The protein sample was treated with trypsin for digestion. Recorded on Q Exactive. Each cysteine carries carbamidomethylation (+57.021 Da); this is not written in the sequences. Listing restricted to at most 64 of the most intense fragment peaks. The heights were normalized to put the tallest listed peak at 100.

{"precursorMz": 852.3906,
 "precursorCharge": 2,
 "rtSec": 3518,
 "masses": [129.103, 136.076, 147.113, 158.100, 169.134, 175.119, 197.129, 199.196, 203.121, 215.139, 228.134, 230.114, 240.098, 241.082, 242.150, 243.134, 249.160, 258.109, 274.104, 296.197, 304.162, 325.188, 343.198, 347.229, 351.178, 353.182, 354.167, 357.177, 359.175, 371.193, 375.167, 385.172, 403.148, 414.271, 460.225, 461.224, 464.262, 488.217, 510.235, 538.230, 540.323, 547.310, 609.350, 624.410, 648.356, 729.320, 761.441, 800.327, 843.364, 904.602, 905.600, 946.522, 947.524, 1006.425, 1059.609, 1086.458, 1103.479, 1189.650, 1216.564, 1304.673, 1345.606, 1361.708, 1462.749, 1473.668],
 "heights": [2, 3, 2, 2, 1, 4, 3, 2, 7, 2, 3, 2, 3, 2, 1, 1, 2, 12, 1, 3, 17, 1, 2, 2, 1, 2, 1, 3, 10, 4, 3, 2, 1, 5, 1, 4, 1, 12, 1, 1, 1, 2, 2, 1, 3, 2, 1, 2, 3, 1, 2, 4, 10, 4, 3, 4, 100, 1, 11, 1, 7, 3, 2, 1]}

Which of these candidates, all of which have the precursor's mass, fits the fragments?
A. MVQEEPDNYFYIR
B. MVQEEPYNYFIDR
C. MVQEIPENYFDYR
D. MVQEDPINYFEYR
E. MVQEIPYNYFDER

E
How many b and y ions does each candidate match? 6 for A, 6 for B, 8 for C, 6 for D and 11 for E.

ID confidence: 99%
Ion assignments:
1103.479 y8
304.162 y2
488.217 b4
258.109 internal QE
1216.564 y9
359.175 b3
1345.606 y10
203.121 a2
371.193 internal QEI
175.119 y1
1006.425 y7
1086.458 y8-NH3
136.076 immonium Y
843.364 y6
375.167 internal PYN
240.098 internal QE-H2O
357.177 internal VQE
228.134 internal VQ
729.320 y5
230.114 internal QE-CO
800.327 internal PYNYFD
353.182 internal QEI-H2O
215.139 internal EI-CO
243.134 internal EI
1473.668 y11
538.230 internal PYNY
460.225 a4